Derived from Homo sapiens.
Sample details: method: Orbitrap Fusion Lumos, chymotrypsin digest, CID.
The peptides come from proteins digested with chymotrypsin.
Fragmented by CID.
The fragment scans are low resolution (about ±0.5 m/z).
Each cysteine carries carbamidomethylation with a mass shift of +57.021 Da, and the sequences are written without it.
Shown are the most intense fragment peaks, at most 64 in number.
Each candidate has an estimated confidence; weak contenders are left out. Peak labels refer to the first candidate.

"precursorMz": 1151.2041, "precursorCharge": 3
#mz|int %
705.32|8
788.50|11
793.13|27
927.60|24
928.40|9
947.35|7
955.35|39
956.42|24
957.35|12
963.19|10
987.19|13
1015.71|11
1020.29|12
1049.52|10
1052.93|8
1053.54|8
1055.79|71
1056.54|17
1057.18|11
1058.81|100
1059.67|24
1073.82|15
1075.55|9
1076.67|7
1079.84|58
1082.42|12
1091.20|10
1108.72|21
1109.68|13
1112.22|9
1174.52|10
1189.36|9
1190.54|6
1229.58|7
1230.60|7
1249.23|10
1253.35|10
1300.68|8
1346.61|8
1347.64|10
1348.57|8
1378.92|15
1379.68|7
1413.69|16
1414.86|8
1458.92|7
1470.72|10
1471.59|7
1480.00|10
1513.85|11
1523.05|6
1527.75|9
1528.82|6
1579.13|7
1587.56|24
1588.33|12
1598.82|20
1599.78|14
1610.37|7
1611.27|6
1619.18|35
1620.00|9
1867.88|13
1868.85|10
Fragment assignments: 793.13 y13++ or b24+++; 927.60 y16++; 947.35 y7+; 963.19 y17++; 1015.71 b29+++; 1020.29 y18++; 1058.81 b30+++; 1075.55 y8+ or b22++; 1079.84 y30+++; 1082.42 b11-H2O+; 1091.20 b31+++; 1112.22 y20++; 1174.52 y9+; 1189.36 b24++; 1229.58 b12+; 1230.60 b12+ isotope; 1253.35 b25++; 1300.68 b13+; 1378.92 b27++; 1413.69 b14+; 1414.86 b14+ isotope; 1458.92 b28++; 1470.72 y12+; 1471.59 y12+ isotope; 1513.85 y28++ or b29-H2O++; 1523.05 b29++; 1527.75 b15+; 1528.82 b15+ isotope; 1587.56 b30++; 1598.82 b16+; 1599.78 b16+ isotope; 1619.18 y30++; 1867.88 b19+; 1868.85 b19+ isotope
Sequence: SQPISEASRGSEAINAPGDNPAKVQNHCQEPY
Assignment confidence: 0.99
Other contenders: nothing close
Monoisotopic mass: 3450.5859 Da | Matched intensity: 57% | Bonds covered: 16 of 31 | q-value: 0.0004 | Protein match: Complement C1r subcomponent-like protein (C1RL, Q9NZP8) | Species: Homo sapiens | Observed mass: 3450.590 Da